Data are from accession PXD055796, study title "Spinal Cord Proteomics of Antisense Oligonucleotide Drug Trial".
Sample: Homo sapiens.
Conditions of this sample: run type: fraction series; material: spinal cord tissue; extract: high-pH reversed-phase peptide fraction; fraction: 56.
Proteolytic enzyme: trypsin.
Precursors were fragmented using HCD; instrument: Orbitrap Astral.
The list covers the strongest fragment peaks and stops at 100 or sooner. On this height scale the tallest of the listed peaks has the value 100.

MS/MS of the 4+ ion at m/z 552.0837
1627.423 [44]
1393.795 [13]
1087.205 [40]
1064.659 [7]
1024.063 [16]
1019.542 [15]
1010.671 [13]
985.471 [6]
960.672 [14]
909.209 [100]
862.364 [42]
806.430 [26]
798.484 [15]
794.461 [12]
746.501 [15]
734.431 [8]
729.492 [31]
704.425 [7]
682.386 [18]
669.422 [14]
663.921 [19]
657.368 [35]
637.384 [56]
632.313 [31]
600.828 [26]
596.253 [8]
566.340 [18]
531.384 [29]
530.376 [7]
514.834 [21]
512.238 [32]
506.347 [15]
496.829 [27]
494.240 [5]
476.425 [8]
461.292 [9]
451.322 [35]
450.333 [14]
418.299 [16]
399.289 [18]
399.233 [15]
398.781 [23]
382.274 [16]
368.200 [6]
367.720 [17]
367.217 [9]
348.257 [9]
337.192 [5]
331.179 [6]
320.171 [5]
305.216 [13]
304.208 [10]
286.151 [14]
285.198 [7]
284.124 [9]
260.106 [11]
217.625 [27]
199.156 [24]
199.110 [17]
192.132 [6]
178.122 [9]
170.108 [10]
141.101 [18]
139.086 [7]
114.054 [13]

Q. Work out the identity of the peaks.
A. 284.124 [internal PAD], 305.216 [whole tag], 367.720 [y4^2+], 418.299 [b1], 451.322 [y1], 531.384 [b2], 566.340 [y2], 637.384 [y3], 682.386 [y10^2+], 729.492 [b4], 734.431 [y4], 1010.671 [b7-18]

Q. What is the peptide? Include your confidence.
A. {"[+304.2071]-LIPTLVSIMQAPADK[+304.2071]": "firm"}

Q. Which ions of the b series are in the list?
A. b1, b2 and b4.

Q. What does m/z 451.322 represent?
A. m/z 451.322 is assigned as y1, that is, the last residue (K), charge 1+.